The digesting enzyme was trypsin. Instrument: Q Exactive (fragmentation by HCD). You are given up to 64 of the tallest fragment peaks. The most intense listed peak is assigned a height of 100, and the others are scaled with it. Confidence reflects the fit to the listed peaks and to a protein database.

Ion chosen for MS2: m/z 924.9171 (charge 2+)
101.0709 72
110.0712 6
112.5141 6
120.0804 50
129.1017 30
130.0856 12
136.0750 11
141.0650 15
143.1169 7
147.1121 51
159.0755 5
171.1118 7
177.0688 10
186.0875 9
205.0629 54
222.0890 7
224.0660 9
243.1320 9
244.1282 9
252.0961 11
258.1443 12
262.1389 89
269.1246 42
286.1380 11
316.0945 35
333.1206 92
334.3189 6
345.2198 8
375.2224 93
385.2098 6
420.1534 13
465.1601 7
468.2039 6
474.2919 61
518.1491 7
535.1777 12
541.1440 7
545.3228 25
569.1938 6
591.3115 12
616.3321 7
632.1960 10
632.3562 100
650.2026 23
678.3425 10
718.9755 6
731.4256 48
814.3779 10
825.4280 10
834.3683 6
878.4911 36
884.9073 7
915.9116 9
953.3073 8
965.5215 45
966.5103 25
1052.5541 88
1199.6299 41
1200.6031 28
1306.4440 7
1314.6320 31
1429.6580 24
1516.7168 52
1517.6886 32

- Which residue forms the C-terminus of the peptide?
  Residue: lysine (K).

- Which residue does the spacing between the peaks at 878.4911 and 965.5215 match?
  The difference is 87.0304, which corresponds to serine (S), residue mass 87.0320.

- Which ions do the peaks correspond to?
  147.1121 = y1 +K, 262.1389 = y2 +D, 375.2224 = y3 +I, 474.2919 = y4 +V, 545.3228 = y5 +A, 632.3562 = y6 +S, 731.4256 = y7 +V, 878.4911 = y8 +F, 965.5215 = y9 +S, 1052.5541 = y10 +S, 1199.6299 = y11 +F, 1314.6320 = y12 +D, 1429.6580 = y13 +D, 1516.7168 = y14 +S, 205.0629 = b2 +M[Oxidation]G, 333.1206 = b3 +Q, 420.1534 = b4 +S, 535.1777 = b5 +D, 650.2026 = b6 +D, 129.1017 = y1-18, 130.0856 = y1-17, 244.1282 = y2-18, 591.3115 = y11-18^2, 814.3779 = y15-17^2, 141.0650 = b2-64, 269.1246 = b3-64, 316.0945 = b3-17, 518.1491 = b5-17, 632.1960 = b6-18, 177.0688 = a2, 915.9116 = prec-18^2, 143.1169 = int. AV-28, 159.0755 = int. SA, 171.1118 = int. AV, 186.0875 = int. GQ, 258.1443 = int. VSA, 465.1601 = int. SDDF, 101.0709 = immonium Q, 120.0804 = immonium F

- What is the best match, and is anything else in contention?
  M[Oxidation]GQSDDFSSFVSAVIDK
Match confidence: high

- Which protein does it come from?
  Delta-1-pyrroline-5-carboxylate dehydrogenase, mitochondrial (DDB_G0283293, Q54RA2, Dictyostelium discoideum), residues 369 to 385.

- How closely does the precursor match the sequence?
  Referenced to the computed m/z of 924.9196, the error is -2.8 ppm.